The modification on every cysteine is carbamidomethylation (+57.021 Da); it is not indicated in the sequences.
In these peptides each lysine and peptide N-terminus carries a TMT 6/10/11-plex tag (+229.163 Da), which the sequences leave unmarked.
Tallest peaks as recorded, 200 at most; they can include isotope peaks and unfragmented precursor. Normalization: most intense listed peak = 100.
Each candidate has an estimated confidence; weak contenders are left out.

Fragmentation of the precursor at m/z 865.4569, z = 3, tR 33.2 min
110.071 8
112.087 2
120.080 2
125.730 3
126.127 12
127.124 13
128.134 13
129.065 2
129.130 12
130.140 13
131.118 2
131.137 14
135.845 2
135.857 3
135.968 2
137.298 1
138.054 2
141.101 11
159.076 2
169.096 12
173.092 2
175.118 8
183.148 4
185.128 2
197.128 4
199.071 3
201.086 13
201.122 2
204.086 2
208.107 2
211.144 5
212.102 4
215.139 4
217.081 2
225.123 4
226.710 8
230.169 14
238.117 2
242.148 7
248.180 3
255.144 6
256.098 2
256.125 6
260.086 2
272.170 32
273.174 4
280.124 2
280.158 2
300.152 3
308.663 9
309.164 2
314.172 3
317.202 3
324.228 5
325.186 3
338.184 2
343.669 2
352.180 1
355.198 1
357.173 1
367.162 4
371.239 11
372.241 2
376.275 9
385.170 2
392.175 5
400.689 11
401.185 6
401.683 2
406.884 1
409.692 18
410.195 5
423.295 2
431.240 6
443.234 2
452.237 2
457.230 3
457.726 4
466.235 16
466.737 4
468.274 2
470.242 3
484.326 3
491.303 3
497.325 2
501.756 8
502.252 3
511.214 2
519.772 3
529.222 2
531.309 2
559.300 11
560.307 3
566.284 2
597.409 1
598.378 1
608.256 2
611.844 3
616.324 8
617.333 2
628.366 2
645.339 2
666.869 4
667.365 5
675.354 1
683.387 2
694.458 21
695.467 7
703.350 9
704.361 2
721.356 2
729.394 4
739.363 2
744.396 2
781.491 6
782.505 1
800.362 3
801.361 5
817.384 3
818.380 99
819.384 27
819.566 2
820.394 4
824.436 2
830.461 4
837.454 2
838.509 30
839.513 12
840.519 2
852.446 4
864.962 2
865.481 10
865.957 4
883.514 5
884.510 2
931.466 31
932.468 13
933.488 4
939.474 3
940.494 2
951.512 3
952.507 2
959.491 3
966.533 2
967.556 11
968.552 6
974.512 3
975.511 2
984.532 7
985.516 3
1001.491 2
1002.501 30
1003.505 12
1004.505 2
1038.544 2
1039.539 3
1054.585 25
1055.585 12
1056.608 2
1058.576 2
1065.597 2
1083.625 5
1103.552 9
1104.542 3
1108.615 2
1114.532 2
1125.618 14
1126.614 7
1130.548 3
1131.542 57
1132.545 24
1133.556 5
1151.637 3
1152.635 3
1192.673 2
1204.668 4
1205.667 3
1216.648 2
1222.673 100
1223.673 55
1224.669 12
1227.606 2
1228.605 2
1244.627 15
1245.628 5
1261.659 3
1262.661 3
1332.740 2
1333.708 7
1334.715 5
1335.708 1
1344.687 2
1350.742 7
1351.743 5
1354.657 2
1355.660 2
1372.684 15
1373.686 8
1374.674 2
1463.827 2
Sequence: SNQGSDLAELQPASEGSPLLVPR, probability 99%
Formula: C108[13C]4H185N30[15N]O39 | Calculated mass: 2593.3550 Da | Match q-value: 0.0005 | Termini: one end was not made by the enzyme | Residues the ladder does not order: none
Interpreted peaks: 112.087 [imm R-17], 126.127 [reporter], 127.124 [reporter], 128.134 [reporter], 129.130 [reporter], 130.140 [reporter], 131.137 [reporter], 141.101 [int PA-28], 159.076 [int AS], 169.096 [int PA], 173.092 [int AE-28], 175.118 [y1], 183.148 [int PL-28], 185.128 [int LA], 197.128 [int VP], 199.071 [int SE-18], 201.086 [int AE], 211.144 [int PL], 217.081 [int SE], 230.169 [tag ion], 238.117 [int PAS-18], 242.148 [int LQ], 255.144 [y2-17], 256.125 [int PAS], 260.086 [int GSD], 272.170 [y2], 273.174 [y2 iso1], 300.152 [int DLA], 314.172 [int LAE], 317.202 [b1], 324.228 [int PLL], 355.198 [int GSPL], 371.239 [y3], 372.241 [y3 iso1], 385.170 [int PASE], 423.295 [int PLLV], 431.240 [b2], 484.326 [y4], 529.222 [int PASEGS], 531.309 [a3], 559.300 [b3], 560.307 [b3 iso1], 597.409 [y5], 611.844 [y12(2+)], 616.324 [b4], 617.333 [b4 iso1], 666.869 [y13-18(2+)], 667.365 [y13-17(2+)], 675.354 [a5], 694.458 [y6], 695.467 [y6 iso1], 703.350 [b5], 704.361 [b5 iso1], 781.491 [y7], 782.505 [y7 iso1], 800.362 [b6-18], 801.361 [b6-17], 818.380 [b6], 819.384 [b6 iso1], 820.394 [b6 iso2], 838.509 [y8], 839.513 [y8 iso1], 840.519 [y8 iso2], 931.466 [b7], 932.468 [b7 iso1], 933.488 [b7 iso2], 967.556 [y9], 968.552 [y9 iso1], 974.512 [a8], 975.511 [a8 iso1], 1002.501 [b8], 1003.505 [b8 iso1], 1004.505 [b8 iso2], 1054.585 [y10], 1055.585 [y10 iso1], 1103.552 [a9], 1104.542 [a9 iso1], 1125.618 [y11], 1126.614 [y11 iso1], 1131.542 [b9], 1132.545 [b9 iso1], 1133.556 [b9 iso2], 1204.668 [y12-18], 1205.667 [y12-18 iso1], 1216.648 [a10], 1222.673 [y12], 1223.673 [y12 iso1], 1224.669 [y12 iso2], 1227.606 [b10-17], 1228.605 [b10-17 iso1], 1244.627 [b10], 1245.628 [b10 iso1], 1333.708 [y13-17], 1334.715 [y13-17 iso1], 1335.708 [y13-17 iso2], 1344.687 [a11], 1350.742 [y13], 1351.743 [y13 iso1], 1372.684 [b11], 1373.686 [b11 iso1], 1374.674 [b11 iso2], 1463.827 [y14]

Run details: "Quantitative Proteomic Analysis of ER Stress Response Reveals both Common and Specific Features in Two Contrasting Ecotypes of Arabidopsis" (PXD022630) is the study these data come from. The sample analysed here came from Arabidopsis thaliana. Experimental condition: material: whole seedlings. Digest: trypsin. Fragmentation was carried out by HCD, with Q Exactive as the instrument.